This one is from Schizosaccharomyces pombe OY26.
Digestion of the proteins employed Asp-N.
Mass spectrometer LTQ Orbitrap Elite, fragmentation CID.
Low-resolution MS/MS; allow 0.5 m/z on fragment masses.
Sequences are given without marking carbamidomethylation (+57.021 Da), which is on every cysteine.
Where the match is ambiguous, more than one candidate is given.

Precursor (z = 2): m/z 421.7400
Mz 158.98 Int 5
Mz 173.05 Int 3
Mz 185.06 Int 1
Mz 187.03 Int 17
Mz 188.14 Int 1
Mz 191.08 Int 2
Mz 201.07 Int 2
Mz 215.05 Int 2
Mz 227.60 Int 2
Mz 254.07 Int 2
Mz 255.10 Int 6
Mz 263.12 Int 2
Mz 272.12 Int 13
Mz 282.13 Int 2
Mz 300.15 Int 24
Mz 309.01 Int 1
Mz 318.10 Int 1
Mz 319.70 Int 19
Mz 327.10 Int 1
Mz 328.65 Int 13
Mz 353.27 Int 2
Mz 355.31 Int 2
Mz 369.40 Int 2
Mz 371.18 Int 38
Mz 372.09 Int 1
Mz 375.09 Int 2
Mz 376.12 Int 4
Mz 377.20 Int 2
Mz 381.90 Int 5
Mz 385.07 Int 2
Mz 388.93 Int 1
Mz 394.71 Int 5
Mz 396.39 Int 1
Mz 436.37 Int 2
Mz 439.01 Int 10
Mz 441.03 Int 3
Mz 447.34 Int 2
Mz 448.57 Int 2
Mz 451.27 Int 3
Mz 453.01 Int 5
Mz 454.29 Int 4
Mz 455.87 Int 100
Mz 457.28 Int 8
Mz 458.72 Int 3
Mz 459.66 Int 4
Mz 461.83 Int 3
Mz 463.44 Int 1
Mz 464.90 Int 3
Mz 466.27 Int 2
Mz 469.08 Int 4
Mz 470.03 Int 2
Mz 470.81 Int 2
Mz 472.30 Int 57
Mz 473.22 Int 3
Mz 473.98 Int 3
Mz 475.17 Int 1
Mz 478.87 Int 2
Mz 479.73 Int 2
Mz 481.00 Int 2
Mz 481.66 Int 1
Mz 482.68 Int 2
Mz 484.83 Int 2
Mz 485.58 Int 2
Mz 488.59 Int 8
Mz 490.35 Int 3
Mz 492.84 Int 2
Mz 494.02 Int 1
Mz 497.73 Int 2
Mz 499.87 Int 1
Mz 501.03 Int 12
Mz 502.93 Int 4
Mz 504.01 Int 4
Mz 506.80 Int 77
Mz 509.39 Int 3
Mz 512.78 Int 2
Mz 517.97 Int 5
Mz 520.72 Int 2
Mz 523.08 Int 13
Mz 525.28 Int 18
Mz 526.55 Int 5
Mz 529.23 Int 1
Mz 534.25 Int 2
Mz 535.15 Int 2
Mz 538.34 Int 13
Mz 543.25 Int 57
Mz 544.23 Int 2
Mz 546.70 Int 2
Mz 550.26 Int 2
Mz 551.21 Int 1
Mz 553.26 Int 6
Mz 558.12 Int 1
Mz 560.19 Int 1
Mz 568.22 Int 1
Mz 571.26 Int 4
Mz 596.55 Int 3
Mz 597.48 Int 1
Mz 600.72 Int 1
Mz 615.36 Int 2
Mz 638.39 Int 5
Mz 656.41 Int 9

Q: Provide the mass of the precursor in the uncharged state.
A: Computed: 841.465 Da. Method: (m/z − 1.00728) × 2.

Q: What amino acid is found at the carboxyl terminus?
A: R = arginine.

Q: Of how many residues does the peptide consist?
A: 8 amino acid residues.

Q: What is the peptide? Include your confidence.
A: DALATVPR
Match probability: 0.99

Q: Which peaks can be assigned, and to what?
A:
| m/z | ion |
|---|---|
| 158.98 | a2 |
| 187.03 | b2 |
| 255.10 | y2-NH3 |
| 272.12 | y2 or a3 |
| 300.15 | b3 |
| 319.70 | y6-H2O²⁺ |
| 328.65 | y6²⁺ |
| 371.18 | y3 or b4 |
| 472.30 | y4 |
| 473.22 | y4 13C |
| 525.28 | y5-H2O |
| 543.25 | y5 |
| 544.23 | y5 13C |
| 553.26 | b6-H2O |
| 571.26 | b6 |
| 638.39 | y6-H2O |
| 656.41 | y6 |

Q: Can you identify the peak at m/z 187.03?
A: The ion at m/z 187.03 is b2, corresponding to the first 2 residues (DA), charge 1+.

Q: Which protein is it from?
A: NAD-dependent malic enzyme (mae2, P40375), residues 493 to 500; number of other genes with the same peptide: 1.

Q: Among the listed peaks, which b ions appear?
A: b2, b3 and b6.

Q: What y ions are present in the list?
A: y4, y5 and y6.